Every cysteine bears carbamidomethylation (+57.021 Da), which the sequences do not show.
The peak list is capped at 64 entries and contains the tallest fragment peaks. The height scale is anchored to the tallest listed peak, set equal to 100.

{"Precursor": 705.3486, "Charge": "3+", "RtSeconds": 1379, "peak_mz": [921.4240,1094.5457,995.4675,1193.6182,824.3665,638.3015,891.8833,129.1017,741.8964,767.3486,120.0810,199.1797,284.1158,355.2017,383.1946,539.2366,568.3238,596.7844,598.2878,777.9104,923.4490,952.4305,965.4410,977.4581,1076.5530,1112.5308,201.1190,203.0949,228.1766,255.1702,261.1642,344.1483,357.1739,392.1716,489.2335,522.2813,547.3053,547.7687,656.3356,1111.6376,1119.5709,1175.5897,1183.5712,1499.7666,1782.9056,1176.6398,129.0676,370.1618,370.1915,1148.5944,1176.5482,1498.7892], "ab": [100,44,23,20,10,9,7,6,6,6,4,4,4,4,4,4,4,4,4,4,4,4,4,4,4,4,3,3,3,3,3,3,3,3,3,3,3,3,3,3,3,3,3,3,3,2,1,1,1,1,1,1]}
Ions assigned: y3 = 392.1716 | y4 = 539.2366 | y5 = 638.3015 | y6 = 767.3486 | y7 = 824.3665 | y8 = 921.4240 | y10 = 1119.5709 | b9 = 995.4675 | b10 = 1094.5457 | b10^2+ = 547.7687 | b11 = 1193.6182 | b9-18 = 977.4581 | b9-18^2+ = 489.2335 | b10-18 = 1076.5530 | b11-18 = 1175.5897 | internal VPGE = 383.1946 | imm(F) = 120.0810
Proposed sequence: ELAENHSTLVVPGEVFCGR
Conf.: very likely
Molecular formula: C91H144N26O30S
Error: -1.1 ppm
Share of listed intensity explained: 68%
Bond coverage: 8 of 18
Precursor neutral mass: 2113.024 Da

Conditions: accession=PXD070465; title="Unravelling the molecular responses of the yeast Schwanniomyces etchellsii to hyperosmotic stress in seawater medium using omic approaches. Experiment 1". Experimental condition: organism: Schwanniomyces etchellsii; strain: CECT 11406; material: yeast cells. Protein cleavage by trypsin. The spectra were recorded on TripleTOF 6600+.